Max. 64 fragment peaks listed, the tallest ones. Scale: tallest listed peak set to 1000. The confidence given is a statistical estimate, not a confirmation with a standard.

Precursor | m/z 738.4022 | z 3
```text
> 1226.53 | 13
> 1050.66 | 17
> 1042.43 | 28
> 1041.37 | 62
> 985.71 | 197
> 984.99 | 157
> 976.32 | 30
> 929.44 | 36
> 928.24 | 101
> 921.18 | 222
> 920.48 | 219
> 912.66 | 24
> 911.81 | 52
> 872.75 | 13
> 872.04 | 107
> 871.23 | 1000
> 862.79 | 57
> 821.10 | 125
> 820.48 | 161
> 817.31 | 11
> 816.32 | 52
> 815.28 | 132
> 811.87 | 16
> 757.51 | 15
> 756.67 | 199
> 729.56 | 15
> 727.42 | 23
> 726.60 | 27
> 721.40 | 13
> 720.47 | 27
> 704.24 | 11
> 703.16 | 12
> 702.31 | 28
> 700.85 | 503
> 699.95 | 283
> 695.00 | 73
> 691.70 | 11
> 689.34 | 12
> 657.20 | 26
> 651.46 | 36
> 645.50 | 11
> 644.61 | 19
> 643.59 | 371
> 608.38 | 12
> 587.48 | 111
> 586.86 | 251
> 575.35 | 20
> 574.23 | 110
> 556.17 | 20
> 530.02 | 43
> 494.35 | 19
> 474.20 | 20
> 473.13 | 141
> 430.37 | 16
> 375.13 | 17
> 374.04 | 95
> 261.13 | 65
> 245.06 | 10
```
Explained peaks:
574.23  y5
530.02  y10++
586.86  y11++
643.59  y12++
699.95  y13++
756.67  y14++
871.23  y16++
920.48  y17++
984.99  y18++
657.20  y18+++
700.85  y19+++
374.04  b3
473.13  b4
702.31  b6
815.28  b7
928.24  b8
1041.37  b9
1226.53  b11
820.48  y15++ or b15++
375.13  b3 13C
474.20  b4 13C
575.35  y5 13C
703.16  b6 13C
816.32  b7 13C
1042.43  b9 13C
ID: [Acetyl]-AMEVTQILLNAQAVDASLRK
Confidence: near certain, 99%
Elemental formula: C95H165N27O31S | Precursor mass error: -1.7 ppm | Bond coverage: 11 of 19 | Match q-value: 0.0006 | Organism: Pisum sativum | Neutral mass: 2212.185 Da | Stretches of unproven order: T5-Q6, Q12-D15, A16-K20

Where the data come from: The sample originates from Lathyrus oleraceus. The study compares root proteome responses of a highly symbiotically responsive pea genotype (k-8274) and a low-responsive genotype (k-3358) grown in non-sterile soil. Plants were left uninoculated, given mineral nitrogen, inoculated with rhizobia, or co-inoculated with rhizobia and arbuscular mycorrhizal fungi, and roots were harvested after four weeks. This deposit holds only a subset of runs (control and rhizobia plus AMF). Sample conditions: strain: k-3358 (low responsive); material: root; treatment: Rhizobium leguminosarum bv. viciae RCAM 1026 + arbuscular mycorrhizal fungi; time: 4 weeks growth; medium: non-sterile soil. Proteolysis: trypsin. Acquisition: CID on LTQ Orbitrap. Expect fragment mass errors of up to 0.5 m/z.